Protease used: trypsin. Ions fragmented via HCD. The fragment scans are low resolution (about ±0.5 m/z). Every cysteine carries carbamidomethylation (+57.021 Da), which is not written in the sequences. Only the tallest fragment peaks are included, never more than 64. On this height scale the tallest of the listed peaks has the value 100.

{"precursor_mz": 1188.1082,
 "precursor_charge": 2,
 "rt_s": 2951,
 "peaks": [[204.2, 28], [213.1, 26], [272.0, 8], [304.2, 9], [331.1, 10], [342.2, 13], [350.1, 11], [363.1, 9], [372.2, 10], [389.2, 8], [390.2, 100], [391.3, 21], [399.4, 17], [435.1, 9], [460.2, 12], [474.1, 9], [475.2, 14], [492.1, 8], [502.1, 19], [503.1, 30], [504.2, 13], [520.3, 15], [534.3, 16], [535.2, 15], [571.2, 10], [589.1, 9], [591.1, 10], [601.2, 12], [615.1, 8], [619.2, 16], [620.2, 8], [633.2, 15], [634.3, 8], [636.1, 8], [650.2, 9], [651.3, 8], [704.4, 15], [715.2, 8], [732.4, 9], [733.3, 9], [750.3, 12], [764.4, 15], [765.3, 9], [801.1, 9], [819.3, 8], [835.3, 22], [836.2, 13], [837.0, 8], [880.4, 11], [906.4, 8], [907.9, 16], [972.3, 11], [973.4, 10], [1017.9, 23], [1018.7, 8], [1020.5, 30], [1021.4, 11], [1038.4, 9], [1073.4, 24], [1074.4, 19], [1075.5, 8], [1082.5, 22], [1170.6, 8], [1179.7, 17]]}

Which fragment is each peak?
y(2)+ (204.2), b(2)+ (213.1), b(3)+ (342.2), y(3)-H2O+ (372.2), y(3)+ (390.2), y(3)+ isotope (391.3), b(4)+ (399.4), y(4)+ (503.1), y(4)+ isotope (504.2), a(5)+ (534.3), b(6)-H2O+ (601.2), b(6)+ (619.2), b(6)+ isotope (620.2), y(5)+ (650.2), a(7)+ (704.4), b(7)+ (732.4), y(6)+ (764.4), y(6)+ isotope (765.3), b(8)+ (819.3), y(7)+ (835.3), y(7)+ isotope (836.2), y(8)+ (972.3), y(9)+ (1073.4), y(9)+ isotope (1074.4)

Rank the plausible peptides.
LVEGYGLSEASPVTHANFIWGK, probability 99%

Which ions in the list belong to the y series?
y2, y3, y4, y5, y6, y7, y8 and y9.